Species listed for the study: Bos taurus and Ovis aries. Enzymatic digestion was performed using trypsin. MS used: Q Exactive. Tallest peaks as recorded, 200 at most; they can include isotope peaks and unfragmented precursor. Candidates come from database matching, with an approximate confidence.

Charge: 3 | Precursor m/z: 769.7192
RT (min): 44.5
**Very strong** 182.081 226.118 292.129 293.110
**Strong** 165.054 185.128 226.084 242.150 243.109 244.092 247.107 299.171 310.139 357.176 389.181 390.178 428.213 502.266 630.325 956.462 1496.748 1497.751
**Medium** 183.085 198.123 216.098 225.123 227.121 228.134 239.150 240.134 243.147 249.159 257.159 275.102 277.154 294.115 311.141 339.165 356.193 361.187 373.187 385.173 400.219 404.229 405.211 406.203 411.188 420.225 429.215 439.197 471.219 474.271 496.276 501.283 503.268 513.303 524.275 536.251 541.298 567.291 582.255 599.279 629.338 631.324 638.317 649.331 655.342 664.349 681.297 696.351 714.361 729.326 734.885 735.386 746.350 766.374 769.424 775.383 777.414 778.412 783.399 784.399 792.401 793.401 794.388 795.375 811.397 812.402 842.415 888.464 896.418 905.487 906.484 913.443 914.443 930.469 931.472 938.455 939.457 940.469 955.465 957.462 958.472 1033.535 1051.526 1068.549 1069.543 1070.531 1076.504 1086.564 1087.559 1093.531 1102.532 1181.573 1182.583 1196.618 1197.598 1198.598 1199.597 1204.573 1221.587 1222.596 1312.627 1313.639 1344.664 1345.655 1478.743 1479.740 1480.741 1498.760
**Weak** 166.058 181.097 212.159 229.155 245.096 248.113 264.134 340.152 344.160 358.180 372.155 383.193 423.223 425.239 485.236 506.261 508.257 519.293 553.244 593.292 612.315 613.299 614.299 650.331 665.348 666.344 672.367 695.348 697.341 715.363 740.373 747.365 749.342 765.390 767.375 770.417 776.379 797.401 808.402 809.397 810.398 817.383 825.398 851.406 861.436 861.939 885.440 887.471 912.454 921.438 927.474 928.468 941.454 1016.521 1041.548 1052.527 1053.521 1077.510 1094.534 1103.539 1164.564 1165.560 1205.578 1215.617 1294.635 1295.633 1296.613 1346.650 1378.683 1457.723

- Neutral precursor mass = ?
  A neutral mass of 2306.136 Da follows from (m/z − 1.00728) × 3.

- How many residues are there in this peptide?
  Residue count: 18.

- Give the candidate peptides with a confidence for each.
  ALNEINQFYQKFPQYLQY
Est. probability: 0.99
Alternative assignments: -

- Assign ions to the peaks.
  y(2)-H2O	292.129
y(1)	182.081
y(2)-NH3	293.110
b(4)	428.213
PQY internal	389.181
y(2)	310.139
LNE internal	357.176
b(2)	185.128
b(12)	1496.748
PQYL internal	502.266
NQF internal	390.178
b(3)	299.171
b(12) iso1	1497.751
PQYLQ internal	630.325
b(5)	541.298
b(7)	783.399
y(6)	811.397
b(7)-NH3	766.374
b(8)	930.469
FYQK internal	567.291
b(4) iso1	429.215
y(8)-NH3	1069.543
b(8)-NH3	913.443
b(4)-NH3	411.188
a(4)	400.219
y(3)-H2O	405.211
a(5)	513.303
y(9)-NH3 iso1	1198.598
y(9)-NH3	1197.598
LNE-H2O internal	339.165
b(6)	655.342
y(2)-NH3 iso1	294.115
y(6) iso1	812.402
b(10)	1221.587
y(8)	1086.564
y(2) iso1	311.141
PQYL internal iso1	503.268
INQ internal	356.193
b(12)-H2O iso1	1479.740
FPQY internal	536.251
b(7) iso1	784.399
b(12) iso2	1498.760
QKFP internal	501.283
b(8)-NH3 iso1	914.443
FPQ internal	373.187
y(1) iso1	183.085
b(8) iso1	931.472
b(9)	1093.531
b(6)-NH3	638.317
b(5)-NH3	524.275
y(8) iso1	1087.559
QFY internal	439.197
YQK internal	420.225
b(9)-NH3	1076.504
b(10)-NH3	1204.573
NEIN internal	471.219
PQYLQ internal iso1	631.324
b(12)-H2O iso2	1480.741
y(9)-NH3 iso2	1199.597
QKF internal	404.229
b(12)-H2O	1478.743
b(10) iso1	1222.596
b(7)-NH3 iso1	767.375
EINQ internal	485.236
b(14)^2+	861.436
LNE internal iso1	358.180
b(9) iso1	1094.534
NQFY internal	553.244
b(9)-NH3 iso1	1077.510
b(8)-H2O	912.454
b(14)^2+ iso1	861.939
b(10)-NH3 iso1	1205.578
y(3)	423.223
b(12)-NH3^2+	740.373
b(7)-H2O	765.390
b(13)^2+	797.401